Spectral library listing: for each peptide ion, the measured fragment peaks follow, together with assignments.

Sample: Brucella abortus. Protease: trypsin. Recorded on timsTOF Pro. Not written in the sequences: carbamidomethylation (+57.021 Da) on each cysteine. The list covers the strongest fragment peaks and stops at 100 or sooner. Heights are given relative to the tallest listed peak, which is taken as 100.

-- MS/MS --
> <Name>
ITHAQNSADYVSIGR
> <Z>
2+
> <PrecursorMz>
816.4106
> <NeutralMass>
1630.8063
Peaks
[216.144]=1.3
[320.151]=1.0
[321.158]=1.3
[334.188]=1.1 b3-H2O
[338.169]=1.4
[338.181]=1.1
[352.198]=3.8 b3
[413.203]=1.3
[432.255]=1.5 y4
[535.716]=1.5
[586.937]=1.3
[590.318]=1.5
[601.742]=1.4
[613.817]=1.2
[622.798]=1.2
[660.842]=1.5
[665.340]=2.7 b6
[696.396]=1.7
[701.849]=1.0
[711.354]=1.6
[759.867]=1.0 y14^2
[807.897]=2.2 p-NH3^2
[807.919]=2.3
[808.406]=6.9
[810.219]=1.0
[823.403]=1.2 b8
[938.444]=1.4 b9
[967.466]=1.2 y9
[1071.430]=1.2
[1081.534]=2.7 y10
[1200.572]=1.4 b11
[1280.634]=3.6 y12
[1282.591]=1.1
[1417.683]=19.1 y13
[1631.813]=100.0 p
ID confidence: very strong, 99%